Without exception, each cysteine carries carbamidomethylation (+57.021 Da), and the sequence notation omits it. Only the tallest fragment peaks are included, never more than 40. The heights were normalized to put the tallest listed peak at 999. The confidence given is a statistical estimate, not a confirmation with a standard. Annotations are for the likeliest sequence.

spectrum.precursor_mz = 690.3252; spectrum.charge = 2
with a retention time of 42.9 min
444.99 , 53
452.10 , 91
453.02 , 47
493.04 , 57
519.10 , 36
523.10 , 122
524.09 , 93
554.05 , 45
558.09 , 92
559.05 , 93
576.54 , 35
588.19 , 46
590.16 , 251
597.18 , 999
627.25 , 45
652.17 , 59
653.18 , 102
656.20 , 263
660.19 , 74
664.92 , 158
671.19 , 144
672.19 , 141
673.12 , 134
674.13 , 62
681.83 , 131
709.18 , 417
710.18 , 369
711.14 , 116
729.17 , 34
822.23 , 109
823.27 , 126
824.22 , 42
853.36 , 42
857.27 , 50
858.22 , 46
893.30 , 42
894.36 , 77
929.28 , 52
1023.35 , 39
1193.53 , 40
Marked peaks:
mz,ion
452.10,y3
523.10,y4
652.17,y5
709.18,y6
822.23,y7
893.30,y8
558.09,b5
671.19,b6
857.27,b8
653.18,b6-H2O
Best hit: IDEEALGEAYNR, probability 99%
Precursor error: -0.5 ppm | Explained intensity: 25% | Cleavages seen: 6 of 11 | Measured neutral mass: 1378.636 Da | Residues whose order the peaks leave open: I1-E4, Y10-R12

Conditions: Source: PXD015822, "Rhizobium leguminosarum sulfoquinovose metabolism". The material is from Rhizobium cf. leguminosarum. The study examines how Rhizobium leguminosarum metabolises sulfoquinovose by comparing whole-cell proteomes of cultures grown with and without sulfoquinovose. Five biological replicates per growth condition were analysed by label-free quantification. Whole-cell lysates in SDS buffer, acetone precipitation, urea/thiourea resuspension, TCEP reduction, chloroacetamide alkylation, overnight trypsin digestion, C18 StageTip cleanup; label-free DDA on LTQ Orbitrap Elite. Sample details: material: whole cell lysate; treatment: sulfoquinovose. The proteins underwent trypsin digestion. Fragment spectra were generated by CID and measured on LTQ Orbitrap Elite. Fragment masses are of low resolution, good to about 0.5 m/z.